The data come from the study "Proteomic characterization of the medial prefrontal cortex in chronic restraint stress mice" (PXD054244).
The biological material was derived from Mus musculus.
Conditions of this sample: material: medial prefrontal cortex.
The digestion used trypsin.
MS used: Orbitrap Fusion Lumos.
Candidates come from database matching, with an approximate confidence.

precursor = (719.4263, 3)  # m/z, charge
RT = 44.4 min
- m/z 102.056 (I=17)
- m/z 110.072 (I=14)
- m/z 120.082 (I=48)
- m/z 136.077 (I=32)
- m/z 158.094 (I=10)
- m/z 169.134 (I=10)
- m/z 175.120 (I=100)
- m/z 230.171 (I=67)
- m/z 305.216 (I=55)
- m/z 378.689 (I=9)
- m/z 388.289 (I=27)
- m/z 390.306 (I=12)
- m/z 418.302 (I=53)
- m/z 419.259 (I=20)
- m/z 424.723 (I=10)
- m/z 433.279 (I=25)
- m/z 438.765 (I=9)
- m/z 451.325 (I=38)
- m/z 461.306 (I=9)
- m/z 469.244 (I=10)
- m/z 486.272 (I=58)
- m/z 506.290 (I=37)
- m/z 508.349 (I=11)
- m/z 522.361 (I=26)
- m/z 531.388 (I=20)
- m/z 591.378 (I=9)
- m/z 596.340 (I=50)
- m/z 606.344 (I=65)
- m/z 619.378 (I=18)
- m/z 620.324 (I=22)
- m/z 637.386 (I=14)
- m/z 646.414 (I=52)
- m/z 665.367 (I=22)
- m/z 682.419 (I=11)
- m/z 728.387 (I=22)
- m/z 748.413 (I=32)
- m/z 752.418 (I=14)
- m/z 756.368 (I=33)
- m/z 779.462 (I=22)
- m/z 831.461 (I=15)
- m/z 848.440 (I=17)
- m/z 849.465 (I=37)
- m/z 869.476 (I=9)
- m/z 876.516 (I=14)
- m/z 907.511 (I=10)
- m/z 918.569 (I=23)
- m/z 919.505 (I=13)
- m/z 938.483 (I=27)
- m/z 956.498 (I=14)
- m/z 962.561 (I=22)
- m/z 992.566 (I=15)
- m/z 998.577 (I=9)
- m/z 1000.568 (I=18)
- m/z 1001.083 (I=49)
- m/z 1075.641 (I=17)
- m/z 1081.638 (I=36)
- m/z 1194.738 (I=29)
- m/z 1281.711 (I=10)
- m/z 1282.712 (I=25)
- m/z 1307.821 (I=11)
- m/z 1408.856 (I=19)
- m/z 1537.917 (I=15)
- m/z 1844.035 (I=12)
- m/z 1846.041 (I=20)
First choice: [+304.2071]-NSLETLLYK[+304.2071]PVDR
Est. probability: 0.99
Alternatives: none close
Mods: a TMTpro tag on the N-terminus and a TMTpro tag on K9; Formula: C85[13C]14H164N20[15N]4O28; Calculated mass: 2155.2498 Da; Precursor error: +3.4 ppm; Share of listed intensity explained: 39%; Species: Mus musculus; Precursor neutral mass: 2155.257 Da
Annotation: 175.12 y1; 486.27 y4; 918.57 y5; 1081.64 y6; 1194.74 y7; 1307.82 y8; 1408.86 y9; 1537.92 y10; 419.26 b1; 506.29 b2; 619.38 b3; 748.41 b4; 849.47 b5; 962.56 b6; 1075.64 b7; 158.09 y1-NH3; 469.24 y4-NH3; 831.46 b5-H2O; 591.38 a3; 102.06 Imm-E; 136.08 Imm-Y; 305.22 whole tag